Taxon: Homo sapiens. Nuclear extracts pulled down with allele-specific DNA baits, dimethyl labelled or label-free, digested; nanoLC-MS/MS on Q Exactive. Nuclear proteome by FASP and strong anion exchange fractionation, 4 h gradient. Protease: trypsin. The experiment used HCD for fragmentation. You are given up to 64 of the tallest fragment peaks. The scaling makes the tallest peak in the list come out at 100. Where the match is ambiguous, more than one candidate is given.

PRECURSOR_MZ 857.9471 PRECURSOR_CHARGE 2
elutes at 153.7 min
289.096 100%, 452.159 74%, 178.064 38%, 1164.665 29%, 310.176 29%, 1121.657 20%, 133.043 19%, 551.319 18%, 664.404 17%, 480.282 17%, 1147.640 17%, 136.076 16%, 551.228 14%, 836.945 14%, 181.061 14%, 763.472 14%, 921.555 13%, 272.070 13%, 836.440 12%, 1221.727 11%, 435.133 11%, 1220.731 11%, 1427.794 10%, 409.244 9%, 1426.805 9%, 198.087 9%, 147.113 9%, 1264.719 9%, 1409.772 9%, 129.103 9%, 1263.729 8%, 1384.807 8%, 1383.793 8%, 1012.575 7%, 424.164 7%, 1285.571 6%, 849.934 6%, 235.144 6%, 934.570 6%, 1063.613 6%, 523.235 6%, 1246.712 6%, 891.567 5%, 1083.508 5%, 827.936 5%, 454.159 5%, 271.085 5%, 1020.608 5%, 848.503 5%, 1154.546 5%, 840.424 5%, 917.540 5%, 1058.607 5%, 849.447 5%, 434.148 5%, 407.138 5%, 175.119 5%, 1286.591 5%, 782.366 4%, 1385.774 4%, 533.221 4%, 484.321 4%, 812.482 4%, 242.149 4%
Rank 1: C(cam)QYVTEK(carb)VLAAVYK
Confidence in the match: high
Calculated monoisotopic mass: 1713.8760 Da
Bond coverage: 12 of 13
Order not fixed by the main ion series: C1-Q2
Assigned peaks: 129.103 [y1-18], 133.043 [a1], 136.076 [immonium Y], 147.113 [y1], 242.149 [internal-AAV], 271.085 [b2-18], 272.070 [b2-17], 289.096 [b2], 310.176 [y2], 409.244 [y3], 424.164 [a3], 434.148 [b3-18], 435.133 [b3-17], 452.159 [b3], 480.282 [y4], 523.235 [a4], 533.221 [b4-18], 551.228 [b4], 551.319 [y5], 664.404 [y6], 763.472 [y7], 917.540 [y8-17], 934.570 [y8], 1063.613 [y9], 1147.640 [y10-17], 1164.665 [y10], 1246.712 [y11-17], 1263.729 [y11], 1409.772 [y12-17], 1426.805 [y12]